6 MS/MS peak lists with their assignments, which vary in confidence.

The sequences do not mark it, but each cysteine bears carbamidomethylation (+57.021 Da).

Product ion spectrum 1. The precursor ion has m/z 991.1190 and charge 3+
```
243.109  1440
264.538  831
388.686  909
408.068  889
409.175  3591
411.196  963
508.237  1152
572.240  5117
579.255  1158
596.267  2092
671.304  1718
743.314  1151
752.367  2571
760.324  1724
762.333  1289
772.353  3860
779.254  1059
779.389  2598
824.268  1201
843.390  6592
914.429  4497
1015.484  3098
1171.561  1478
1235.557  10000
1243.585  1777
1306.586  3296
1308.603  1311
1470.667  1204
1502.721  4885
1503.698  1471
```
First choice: GNASVNAYYQADNTPVAGYTAATVYM(+15.99)DK
How sure: 0.90
Molecular formula: C129H191N33O46S | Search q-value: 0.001 | From protein: TonB-dependent Receptor Plug Domain (SAMN05444388_10978, A0A1M5S0F2) | Protein's organism: Flavobacterium johnsoniae
Peak assignments:
| m/z | ion |
|---|---|
| 243.109 | b3 |
| 409.175 | y3 |
| 411.196 | b5-H2O |
| 508.237 | y9 2+ |
| 572.240 | y4 |
| 671.304 | y5 |
| 760.324 | b8-NH3 |
| 772.353 | y6 |
| 779.389 | y7-CH4SO |
| 843.390 | y7 |
| 914.429 | y8 |
| 1015.484 | y9 |
| 1171.561 | y11-CH4SO |
| 1235.557 | y11 |
| 1306.586 | y12 |
| 1502.721 | y14 |

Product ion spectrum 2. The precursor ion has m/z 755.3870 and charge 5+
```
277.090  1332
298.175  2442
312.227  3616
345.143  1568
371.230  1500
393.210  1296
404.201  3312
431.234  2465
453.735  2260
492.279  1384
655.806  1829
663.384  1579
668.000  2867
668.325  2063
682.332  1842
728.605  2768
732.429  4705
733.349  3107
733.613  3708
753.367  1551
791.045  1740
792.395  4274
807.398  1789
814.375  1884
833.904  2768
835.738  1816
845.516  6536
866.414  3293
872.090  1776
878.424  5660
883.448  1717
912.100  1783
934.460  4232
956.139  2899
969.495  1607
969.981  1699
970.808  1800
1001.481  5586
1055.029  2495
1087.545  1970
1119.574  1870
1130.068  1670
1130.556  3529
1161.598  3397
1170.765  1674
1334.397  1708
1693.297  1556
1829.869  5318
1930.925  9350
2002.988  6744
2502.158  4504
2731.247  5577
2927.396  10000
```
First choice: IVVYSGILPVTQDESGLATVM(+15.99)GHEVSHALANHGAQR
How sure: 0.90
Molecular formula: C163H262N48O53S | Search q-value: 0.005 | From protein: Peptidase family M48 (SAMN05444388_115108, A0A1M5V2M0) | Protein's organism: Flavobacterium johnsoniae
Peak assignments:
| m/z | ion |
|---|---|
| 298.175 | internal PVT |
| 312.227 | b3 |
| 345.143 | internal TQD |
| 371.230 | internal SGIL |
| 431.234 | y4 |
| 668.000 | y19 3+ |
| 682.332 | y6 |
| 732.429 | b7 |
| 753.367 | y7 |
| 792.395 | y15 2+ |
| 845.516 | b8 |
| 1001.481 | y19 2+ |
| 1130.068 | y22 2+ |
| 1161.598 | y11 |
| 1829.869 | y17 |
| 1930.925 | y18 |

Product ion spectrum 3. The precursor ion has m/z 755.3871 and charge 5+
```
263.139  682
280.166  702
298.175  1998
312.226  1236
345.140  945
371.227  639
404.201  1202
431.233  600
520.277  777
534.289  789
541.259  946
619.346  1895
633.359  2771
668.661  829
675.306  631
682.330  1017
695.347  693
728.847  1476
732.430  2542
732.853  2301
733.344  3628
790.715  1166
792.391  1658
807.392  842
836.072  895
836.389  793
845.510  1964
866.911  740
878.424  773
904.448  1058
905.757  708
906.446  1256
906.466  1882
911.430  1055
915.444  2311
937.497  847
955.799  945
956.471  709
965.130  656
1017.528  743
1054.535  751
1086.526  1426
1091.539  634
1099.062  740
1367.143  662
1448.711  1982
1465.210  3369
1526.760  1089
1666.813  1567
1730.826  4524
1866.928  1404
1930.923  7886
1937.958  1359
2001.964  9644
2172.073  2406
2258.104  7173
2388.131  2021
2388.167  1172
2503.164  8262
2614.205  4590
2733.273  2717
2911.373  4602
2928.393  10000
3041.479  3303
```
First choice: IVVYSGILPVTQDESGLATVM(+15.99)GHEVSHALANHGAQR
How sure: 0.99
Molecular formula: C163H262N48O53S | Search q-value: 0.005 | From protein: Peptidase family M48 (SAMN05444388_115108, A0A1M5V2M0) | Protein's organism: Flavobacterium johnsoniae
Peak assignments:
| m/z | ion |
|---|---|
| 263.139 | internal VY |
| 280.166 | internal PVT-H2O |
| 298.175 | internal PVT |
| 312.226 | b3 |
| 345.140 | internal TQD |
| 371.227 | internal SGIL |
| 431.233 | y4 |
| 541.259 | internal PVTQD |
| 619.346 | b6 |
| 682.330 | y6 |
| 695.347 | y13 2+ |
| 732.430 | b7 |
| 792.391 | y15 2+ |
| 845.510 | b8 |
| 906.446 | y17-H2O 2+ |
| 911.430 | y26 3+ |
| 915.444 | y17 2+ |
| 937.497 | y9 |
| 1054.535 | y21-CH4SO 2+ |
| 1086.526 | y21 2+ |
| 1526.760 | y14 |
| 1666.813 | y16-CH4SO |
| 1730.826 | y16 |
| 1866.928 | y18-CH4SO |
| 1930.923 | y18 |
| 1937.958 | y19-CH4SO |
| 2001.964 | y19 |
| 2172.073 | y21 |
| 2388.131 | y23 |
| 2503.164 | y24 |
| 2614.205 | y25-NH3 |
| 2911.373 | y28-NH3 |
| 2928.393 | y28 |
| 3041.479 | y29 |

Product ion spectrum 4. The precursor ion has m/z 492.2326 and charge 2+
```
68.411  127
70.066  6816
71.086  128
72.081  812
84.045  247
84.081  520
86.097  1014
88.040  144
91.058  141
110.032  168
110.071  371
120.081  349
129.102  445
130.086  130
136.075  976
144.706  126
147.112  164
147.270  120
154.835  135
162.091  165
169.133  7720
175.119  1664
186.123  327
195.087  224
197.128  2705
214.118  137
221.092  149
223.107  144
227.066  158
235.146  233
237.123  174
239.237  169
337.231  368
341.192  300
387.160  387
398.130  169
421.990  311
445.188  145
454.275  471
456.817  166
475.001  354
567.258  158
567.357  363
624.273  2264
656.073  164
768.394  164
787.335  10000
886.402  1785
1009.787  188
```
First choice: no peptide assigned

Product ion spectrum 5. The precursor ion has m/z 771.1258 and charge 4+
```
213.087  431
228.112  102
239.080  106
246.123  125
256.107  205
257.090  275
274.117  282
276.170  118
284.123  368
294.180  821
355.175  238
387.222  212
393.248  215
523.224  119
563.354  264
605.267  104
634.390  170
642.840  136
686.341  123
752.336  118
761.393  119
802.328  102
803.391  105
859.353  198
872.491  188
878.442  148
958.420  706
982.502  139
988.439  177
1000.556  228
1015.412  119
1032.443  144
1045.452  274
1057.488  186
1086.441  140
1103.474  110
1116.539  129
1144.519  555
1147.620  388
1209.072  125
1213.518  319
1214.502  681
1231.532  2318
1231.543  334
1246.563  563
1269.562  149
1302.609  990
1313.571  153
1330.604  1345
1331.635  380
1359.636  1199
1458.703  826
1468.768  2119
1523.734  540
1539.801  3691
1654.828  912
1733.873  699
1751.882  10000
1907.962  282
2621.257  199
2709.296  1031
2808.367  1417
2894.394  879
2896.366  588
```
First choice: WSVSGDREDAAGVPDAPSHFQHTAGLVFK
How sure: 0.99
Molecular formula: C137H201N39O43 | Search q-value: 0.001 | From protein: Cell envelope biogenesis protein OmpA (BKM63_04650, A0A1J7CPQ2) | Protein's organism: Flavobacterium johnsoniae
Peak assignments:
| m/z | ion |
|---|---|
| 213.087 | internal PD |
| 246.123 | a2 |
| 256.107 | b2-H2O |
| 274.117 | b2 |
| 276.170 | y2-H2O |
| 284.123 | internal PDA |
| 294.180 | y2 |
| 355.175 | b3-H2O |
| 393.248 | y3 |
| 563.354 | y5 |
| 605.267 | internal PDAPSH |
| 634.390 | y6 |
| 642.840 | y11 2+ |
| 761.393 | y14-H2O 2+ |
| 872.491 | y8 |
| 1000.556 | y9 |
| 1015.412 | b9-NH3 |
| 1032.443 | b9 |
| 1086.441 | b10-NH3 |
| 1103.474 | b10 |
| 1147.620 | y10 |
| 1213.518 | b12-H2O |
| 1214.502 | b12-NH3 |
| 1231.532 | b12 |
| 1302.609 | a13 |
| 1313.571 | b13-NH3 |
| 1330.604 | b13 |
| 1468.768 | y13 |
| 1539.801 | y14 |
| 1654.828 | y15 |
| 1733.873 | y16-H2O |
| 1751.882 | y16 |
| 1907.962 | y18 |
| 2709.296 | y26 |
| 2808.367 | y27 |

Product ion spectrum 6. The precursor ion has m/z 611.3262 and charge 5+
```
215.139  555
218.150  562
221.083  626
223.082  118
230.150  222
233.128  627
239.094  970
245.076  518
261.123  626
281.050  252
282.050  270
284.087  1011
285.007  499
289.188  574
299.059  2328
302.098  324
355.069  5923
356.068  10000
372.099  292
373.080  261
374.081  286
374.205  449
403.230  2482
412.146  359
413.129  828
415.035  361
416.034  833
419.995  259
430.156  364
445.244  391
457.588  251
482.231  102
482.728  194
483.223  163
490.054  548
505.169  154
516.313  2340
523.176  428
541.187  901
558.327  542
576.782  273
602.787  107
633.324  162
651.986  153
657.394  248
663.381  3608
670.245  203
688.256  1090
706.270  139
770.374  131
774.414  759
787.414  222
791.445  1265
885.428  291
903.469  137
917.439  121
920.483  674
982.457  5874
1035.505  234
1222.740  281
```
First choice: TLPYIALVTKPGVTM(+15.99)ADLGIPDDNEHKK
How sure: 0.55
Peak assignments:
| m/z | ion |
|---|---|
| 215.139 | b2 |
| 482.728 | y8-H2O 2+ |
| 576.782 | y10 2+ |
| 633.324 | y11 2+ |
| 770.374 | y6 |
| 982.457 | y8 |

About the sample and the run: Sample: Flavobacterium johnsoniae. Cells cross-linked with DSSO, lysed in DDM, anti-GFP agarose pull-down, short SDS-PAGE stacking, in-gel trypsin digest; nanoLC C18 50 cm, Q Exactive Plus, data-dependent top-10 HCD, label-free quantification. Protein cleavage by trypsin. Acquisition instrument: Q Exactive Plus. Where isotope peaks gave a fragment's charge, it was converted to its singly charged m/z.